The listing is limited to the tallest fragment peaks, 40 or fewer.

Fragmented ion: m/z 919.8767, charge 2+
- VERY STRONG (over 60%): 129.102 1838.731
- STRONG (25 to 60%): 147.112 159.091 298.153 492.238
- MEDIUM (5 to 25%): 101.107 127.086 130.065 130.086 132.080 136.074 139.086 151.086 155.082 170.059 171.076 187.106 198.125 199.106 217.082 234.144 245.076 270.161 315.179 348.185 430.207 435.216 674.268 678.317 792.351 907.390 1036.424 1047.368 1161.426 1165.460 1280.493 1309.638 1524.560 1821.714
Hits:
1. KWDEDEEDNWGSNSK | 99%
Modifications: none | Molecular formula: C77H107N21O32 | Theoretical neutral mass: 1837.7391 Da | Mass error: -0.1 ppm | Share of listed intensity explained: 77% | Bonds covered: 13 of 14 | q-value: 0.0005 | Observed mass: 1837.739 Da
Matched peaks:
a1 101.107
y1-H2O 129.102
y1-NH3 130.086
y1 147.112
W immonium 159.091
DE-CO internal 217.082
y2 234.144
DE internal 245.076
b2-NH3 298.153
b2 315.179
y3 348.185
b3 430.207
y4 435.216
y5 492.238
b5 674.268
y6 678.317
y7 792.351
y8 907.390
y9 1036.424
b9 1161.426
y10 1165.460
y11 1280.493
y13 1524.560
precursor 1838.731

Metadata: The proteins were cleaved with trypsin. Acquisition instrument: Q Exactive. Fragments with a clear isotope pattern were recalculated as singly charged ions.